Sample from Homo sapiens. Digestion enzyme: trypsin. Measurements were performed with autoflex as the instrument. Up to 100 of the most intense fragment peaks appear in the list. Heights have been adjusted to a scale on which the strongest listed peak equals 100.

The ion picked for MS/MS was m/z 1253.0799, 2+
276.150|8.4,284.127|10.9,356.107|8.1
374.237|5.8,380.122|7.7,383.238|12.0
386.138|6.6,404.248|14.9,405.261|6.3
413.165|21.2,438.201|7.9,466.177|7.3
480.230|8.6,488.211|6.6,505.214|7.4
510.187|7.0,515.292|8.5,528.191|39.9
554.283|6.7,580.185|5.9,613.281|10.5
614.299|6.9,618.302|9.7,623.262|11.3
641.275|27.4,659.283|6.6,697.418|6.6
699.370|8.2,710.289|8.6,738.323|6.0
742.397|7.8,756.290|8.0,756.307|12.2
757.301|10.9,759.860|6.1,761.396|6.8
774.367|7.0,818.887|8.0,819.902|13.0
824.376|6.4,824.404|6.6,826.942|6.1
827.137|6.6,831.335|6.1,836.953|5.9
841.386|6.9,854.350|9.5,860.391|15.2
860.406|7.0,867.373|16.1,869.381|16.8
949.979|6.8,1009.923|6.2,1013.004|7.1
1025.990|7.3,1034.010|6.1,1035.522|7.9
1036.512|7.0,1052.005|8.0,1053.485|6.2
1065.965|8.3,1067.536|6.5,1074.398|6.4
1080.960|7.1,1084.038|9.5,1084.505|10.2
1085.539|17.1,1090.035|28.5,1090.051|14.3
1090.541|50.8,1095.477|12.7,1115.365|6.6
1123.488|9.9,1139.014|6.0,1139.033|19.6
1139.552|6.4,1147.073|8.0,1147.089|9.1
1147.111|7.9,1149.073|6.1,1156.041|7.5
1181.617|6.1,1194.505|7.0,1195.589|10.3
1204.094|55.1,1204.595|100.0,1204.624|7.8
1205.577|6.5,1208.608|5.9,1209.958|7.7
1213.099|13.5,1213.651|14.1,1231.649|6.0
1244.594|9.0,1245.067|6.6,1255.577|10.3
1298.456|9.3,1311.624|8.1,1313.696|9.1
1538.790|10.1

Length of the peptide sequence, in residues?
Its length is 22 residues.

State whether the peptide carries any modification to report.
Reportable modification: yes; phosphorylation on S15.

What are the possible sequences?
DLPGEEDLPEVKPKS[+79.9663]EEEGSLK
Posterior probability: 95%

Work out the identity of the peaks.
404.248 (y4), 413.165 (int(PGEE)), 515.292 (y5-H2O), 528.191 (int(PGEED)), 613.281 (a6), 623.262 (b6-H2O), 641.275 (b6), 756.307 (b7), 818.887 (y14++), 841.386 (a8), 860.406 (y8-H3PO4), 869.381 (b8), 1013.004 (y18-H3PO4++), 1053.485 (y18-NH3++), 1085.539 (y10-H3PO4), 1090.035 (y20-H3PO4++), 1090.541 (y20-H3PO4++ isotope), 1095.477 (b10), 1123.488 (b20++), 1139.033 (y20++), 1195.589 (y21++), 1204.094 (p-H3PO4++), 1204.595 (p-H3PO4++ isotope), 1213.651 (y11-H3PO4), 1244.594 (p-NH3++), 1311.624 (y11), 1538.790 (y14-H3PO4)

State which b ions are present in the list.
b6, b7, b8, b10 and b20.

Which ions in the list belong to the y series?
y4, y11, y14, y20 and y21.

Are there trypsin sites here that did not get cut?
missed=1; after K14.

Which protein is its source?
Carbonic anhydrase 9 (CA9, Q16790), residues 88 to 109.